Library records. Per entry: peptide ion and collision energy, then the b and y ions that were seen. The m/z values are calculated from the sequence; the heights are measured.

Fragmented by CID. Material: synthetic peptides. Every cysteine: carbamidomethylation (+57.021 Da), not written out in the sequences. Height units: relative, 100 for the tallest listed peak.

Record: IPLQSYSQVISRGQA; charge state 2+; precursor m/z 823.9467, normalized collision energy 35
- 779.4229 = 100 [b14^2+]
- 767.4046 = 96 [y14^2+]
- 518.2681 = 89 [y5]
- 631.3522 = 81 [y6]
- 1195.6066 = 77 [y11]
- 945.5112 = 72 [y9]
- 1108.5746 = 47 [y10]
- 730.4206 = 43 [y7]
- 686.8828 = 38 [b12^2+]
- 1016.5411 = 37 [b9]
- 858.4792 = 30 [y8]
- 1323.6652 = 30 [y12]
- 1129.6252 = 29 [b10]
- 431.2361 = 20 [y4]
- 1436.7493 = 20 [y13]
- 715.3936 = 16 [b13^2+]
- 702.3821 = 15 [b6]
- 452.2867 = 14 [b4]
- 718.8782 = 13 [y13^2+]
- 789.4141 = 13 [b7]
- 917.4727 = 11 [b8]
- 539.3188 = 8 [b5]
- 1372.7583 = 8 [b12]
- 1429.7798 = 8 [b13]
- 324.2282 = 5 [b3]
- 662.3362 = 5 [y12^2+]
- 429.7432 = 3 [y8^2+]
- 598.3069 = 3 [y11^2+]
- 275.1350 = 2 [y3]
- 554.7909 = 2 [y10^2+]
- 1216.6572 = 2 [b11]
- 1533.8020 = 2 [y14]
- 473.2592 = 1 [y9^2+]

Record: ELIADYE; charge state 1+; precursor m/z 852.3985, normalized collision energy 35
- 705.3454 = 100 [b6]
- 610.2719 = 31 [y5]
- 542.2820 = 25 [b5]
- 497.1878 = 23 [y4]
- 311.1237 = 6 [y2]
- 427.2551 = 6 [b4]
- 356.2180 = 5 [b3]
- 426.1507 = 3 [y3]
- 723.3560 = 3 [y6]

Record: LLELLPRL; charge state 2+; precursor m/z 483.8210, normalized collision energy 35
- 740.4665 = 100 [y6]
- 385.2558 = 88 [y3]
- 582.3861 = 56 [b5]
- 227.1754 = 51 [b2]
- 498.3398 = 39 [y4]
- 611.4239 = 38 [y5]
- 469.3021 = 34 [b4]
- 356.2180 = 30 [b3]
- 418.2737 = 22 [b7^2+]
- 370.7369 = 20 [y6^2+]
- 427.2789 = 5 [y7^2+]
- 835.5400 = 4 [b7]
- 288.2030 = 2 [y2]
- 853.5505 = 2 [y7]

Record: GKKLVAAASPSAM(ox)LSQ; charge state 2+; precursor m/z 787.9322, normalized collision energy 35
- 714.8976 = 100 [b15^2+]
- 739.4825 = 42 [b8]
- 749.3498 = 39 [y7]
- 836.3818 = 32 [y8]
- 826.5145 = 31 [b9]
- 597.4083 = 20 [b6]
- 671.3816 = 19 [b14^2+]
- 668.4454 = 16 [b7]
- 1049.4932 = 15 [y11]
- 526.3712 = 14 [b5]
- 907.4189 = 11 [y9]
- 978.4561 = 10 [y10]
- 1081.6365 = 10 [b12]
- 652.2971 = 5 [y6]
- 1228.6719 = 5 [b13]
- 1428.7880 = 5 [b15]
- 494.2279 = 4 [y4]
- 614.8395 = 4 [b13^2+]
- 427.3027 = 3 [b4]
- 565.2650 = 3 [y5]
- 695.3740 = 3 [y14^2+]
- 759.4214 = 3 [y15^2+]
- 1148.5616 = 3 [y12]
- 1341.7559 = 3 [b14]
- 314.2187 = 2 [b3]
- 413.7609 = 2 [b9^2+]
- 923.5673 = 2 [b10]
- 1010.5993 = 2 [b11]
- 1261.6456 = 2 [y13]
- 1389.7406 = 2 [y14]
- 347.1925 = 1 [y3]
- 541.3218 = 1 [b12^2+]

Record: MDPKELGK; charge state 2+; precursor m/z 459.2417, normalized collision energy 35
- 336.2080 = 100 [y6^2+]
- 671.4086 = 44 [y6]
- 247.0747 = 14 [b2]
- 786.4356 = 5 [y7]
- 317.2183 = 4 [y3]
- 393.7214 = 3 [y7^2+]
- 446.2609 = 3 [y4]
- 574.3559 = 2 [y5]
- 601.2650 = 2 [b5]

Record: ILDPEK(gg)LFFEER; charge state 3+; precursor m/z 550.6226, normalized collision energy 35
- 712.3463 = 100 [y10^2+]
- 580.2725 = 54 [y4]
- 654.8328 = 43 [y9^2+]
- 727.3409 = 22 [y5]
- 342.2024 = 21 [b3]
- 535.7977 = 16 [b8^2+]
- 227.1754 = 15 [b2]
- 433.2041 = 13 [y3]
- 768.8883 = 13 [y11^2+]
- 462.2635 = 11 [b7^2+]
- 364.1741 = 9 [y5^2+]
- 568.2977 = 8 [b5]
- 923.5197 = 7 [b7]
- 290.6399 = 4 [y4^2+]
- 304.1616 = 4 [y2]
- 609.3319 = 4 [b9^2+]
- 810.4356 = 4 [b6]
- 840.4250 = 4 [y6]
- 541.7851 = 3 [y7^2+]
- 405.7214 = 2 [b6^2+]
- 420.7162 = 2 [y6^2+]
- 606.3064 = 2 [y8^2+]
- 673.8531 = 2 [b10^2+]
- 1070.5880 = 2 [b8]
- 439.2551 = 1 [b4]
- 738.3745 = 1 [b11^2+]

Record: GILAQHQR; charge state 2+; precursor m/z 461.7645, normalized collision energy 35
- 376.7117 = 100 [y6^2+]
- 639.3322 = 53 [y5]
- 440.2365 = 35 [y3]
- 568.2950 = 34 [y4]
- 752.4162 = 24 [y6]
- 303.1775 = 22 [y2]
- 320.1697 = 21 [y5^2+]
- 284.1969 = 19 [b3]
- 620.3515 = 15 [b6]
- 171.1128 = 9 [b2]
- 355.2340 = 8 [b4]
- 748.4100 = 6 [b7]
- 175.1190 = 5 [y1]
- 433.2538 = 4 [y7^2+]
- 483.2926 = 2 [b5]
- 310.6794 = 1 [b6^2+]
- 374.7086 = 1 [b7^2+]

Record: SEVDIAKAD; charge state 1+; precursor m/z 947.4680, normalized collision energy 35
- 814.4305 = 100 [b8]
- 615.2985 = 25 [b6]
- 544.2613 = 13 [b5]
- 743.3934 = 12 [b7]
- 404.2140 = 11 [y4]
- 731.3934 = 10 [y7]
- 517.2980 = 9 [y5]
- 333.1768 = 8 [y3]
- 431.1772 = 8 [b4]
- 632.3250 = 6 [y6]
- 316.1503 = 3 [b3]

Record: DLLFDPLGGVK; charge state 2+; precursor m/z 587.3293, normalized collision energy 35
- 832.4564 = 100 [y8]
- 685.3879 = 51 [y7]
- 342.2024 = 41 [b3]
- 473.3082 = 36 [y5]
- 945.5404 = 35 [y9]
- 229.1183 = 31 [b2]
- 570.3610 = 29 [y6]
- 489.2708 = 19 [b4]
- 604.2977 = 10 [b5]
- 1027.5459 = 7 [b10]
- 343.1976 = 5 [y7^2+]
- 360.2242 = 2 [y4]
- 814.4345 = 2 [b7]

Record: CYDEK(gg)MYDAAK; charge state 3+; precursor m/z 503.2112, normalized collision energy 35
- 567.2773 = 100 [y5]
- 698.3178 = 71 [y6]
- 568.1708 = 56 [b4]
- 405.6580 = 36 [b5^2+]
- 471.1782 = 34 [b6^2+]
- 404.2140 = 28 [y4]
- 439.1282 = 25 [b3]
- 470.7315 = 24 [y7^2+]
- 289.1870 = 14 [y3]
- 610.2233 = 12 [b8^2+]
- 592.7662 = 10 [y9^2+]
- 324.1013 = 8 [b2]
- 535.2527 = 8 [y8^2+]
- 552.7099 = 8 [b7^2+]
- 681.2605 = 8 [b10^2+]
- 645.7419 = 7 [b9^2+]
- 349.6625 = 6 [y6^2+]
- 810.3087 = 6 [b5]
- 674.2979 = 4 [y10^2+]
- 218.1499 = 3 [y2]
- 941.3492 = 3 [b6]
- 147.1128 = 2 [y1]

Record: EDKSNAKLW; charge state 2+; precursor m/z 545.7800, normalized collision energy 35
- 886.4629 = 100 [b8]
- 205.0972 = 76 [y1]
- 443.7351 = 42 [b8^2+]
- 423.7452 = 41 [y7^2+]
- 481.2587 = 30 [y8^2+]
- 318.1812 = 25 [y2]
- 773.3788 = 19 [b7]
- 718.3882 = 15 [y6]
- 517.3133 = 13 [y4]
- 316.1818 = 11 [y5^2+]
- 446.2762 = 9 [y3]
- 323.1456 = 8 [b6^2+]
- 631.3562 = 6 [y5]
- 645.2839 = 6 [b6]
- 387.1931 = 4 [b7^2+]
- 460.2038 = 4 [b4]
- 230.6055 = 3 [b4^2+]
- 373.1718 = 3 [b3]
- 846.4832 = 3 [y7]
- 961.5101 = 3 [y8]
- 245.0768 = 2 [b2]
- 359.6978 = 2 [y6^2+]
- 287.6270 = 1 [b5^2+]
- 574.2467 = 1 [b5]

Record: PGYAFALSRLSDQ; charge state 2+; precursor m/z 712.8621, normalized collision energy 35
- 639.8275 = 100 [b12^2+]
- 889.4738 = 65 [y8]
- 818.4366 = 48 [y7]
- 1036.5422 = 48 [y9]
- 705.3526 = 40 [y6]
- 1076.5887 = 36 [b10]
- 963.5047 = 29 [b9]
- 607.2875 = 28 [b6]
- 1163.6207 = 27 [b11]
- 536.2504 = 23 [b5]
- 1278.6477 = 22 [b12]
- 618.3206 = 21 [y5]
- 389.1819 = 19 [b4]
- 1107.5793 = 17 [y10]
- 318.1448 = 16 [b3]
- 262.1034 = 10 [y2]
- 462.2195 = 9 [y4]
- 482.2560 = 9 [b9^2+]
- 349.1354 = 8 [y3]
- 538.7980 = 8 [b10^2+]
- 720.3715 = 8 [b7]
- 807.4036 = 8 [b8]
- 582.3140 = 7 [b11^2+]
- 1270.6426 = 5 [y11]
- 1327.6641 = 3 [y12]

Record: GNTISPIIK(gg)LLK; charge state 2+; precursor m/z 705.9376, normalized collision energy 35
- 1025.6718 = 100 [y8]
- 938.6397 = 73 [y7]
- 620.4054 = 15 [y10^2+]
- 615.4188 = 11 [y4]
- 1138.7559 = 11 [y9]
- 273.1194 = 9 [b3]
- 469.8235 = 8 [y7^2+]
- 677.4268 = 8 [y11^2+]
- 683.3723 = 8 [b7]
- 386.2034 = 7 [b4]
- 473.2354 = 7 [b5]
- 513.3395 = 7 [y8^2+]
- 570.2882 = 6 [b6]
- 728.5029 = 6 [y5]
- 1264.7623 = 6 [b11]
- 373.2809 = 4 [y3]
- 796.4564 = 3 [b8]
- 1038.5942 = 3 [b9]
- 1151.6783 = 3 [b10]
- 260.1969 = 2 [y2]
- 632.8848 = 2 [b11^2+]
- 841.5870 = 2 [y6]
- 1239.8035 = 2 [y10]

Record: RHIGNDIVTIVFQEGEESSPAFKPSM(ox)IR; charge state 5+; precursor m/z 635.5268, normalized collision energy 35
- 776.3772 = 100 [y14^2+]
- 609.8513 = 79 [b11^2+]
- 683.3452 = 60 [y12^2+]
- 840.8985 = 49 [y15^2+]
- 747.4182 = 42 [y6]
- 560.3171 = 32 [b10^2+]
- 619.3232 = 28 [y5]
- 618.8239 = 24 [y11^2+]
- 541.6265 = 22 [b14^3+]
- 811.9361 = 22 [b14^2+]
- 603.6478 = 19 [b16^3+]
- 905.4952 = 19 [b8]
- 560.9348 = 15 [y15^3+]
- 531.7919 = 14 [y9^2+]
- 575.3079 = 14 [y10^2+]
- 790.0667 = 12 [y21^3+]
- 455.9261 = 11 [b12^3+]
- 403.7170 = 10 [b7^2+]
- 453.2512 = 10 [b8^2+]
- 685.6666 = 10 [y18^3+]
- 646.6620 = 8 [b17^3+]
- 407.2514 = 6 [b3]
- 693.3427 = 6 [b6]
- 652.6438 = 5 [y17^3+]
- 757.0438 = 5 [y20^3+]
- 347.1750 = 4 [b6^2+]
- 498.9134 = 4 [y13^3+]
- 503.7751 = 4 [b9^2+]
- 517.9206 = 4 [y14^3+]
- 578.3157 = 4 [b5]
- 675.6727 = 4 [b18^3+]
- 723.3613 = 4 [y19^3+]
- 760.7134 = 4 [b21^3+]
- 978.4620 = 4 [y17^2+]
- 737.0343 = 3 [b20^3+]
- 354.8637 = 2 [y9^3+]
- 374.2127 = 2 [y6^2+]
- 522.2704 = 2 [y4]
- 704.6834 = 2 [b19^3+]
- 806.4268 = 2 [b7]
- 809.7361 = 2 [b22^3+]
- 852.4344 = 2 [b23^3+]
- 904.1179 = 2 [y24^3+]
- 969.4894 = 2 [b17^2+]
- 412.8850 = 1 [y11^3+]
- 464.2728 = 1 [b4]
- 866.1036 = 1 [y23^3+]
- 1027.9962 = 1 [y18^2+]
- 1056.5215 = 1 [b19^2+]
- 1119.6270 = 1 [b10]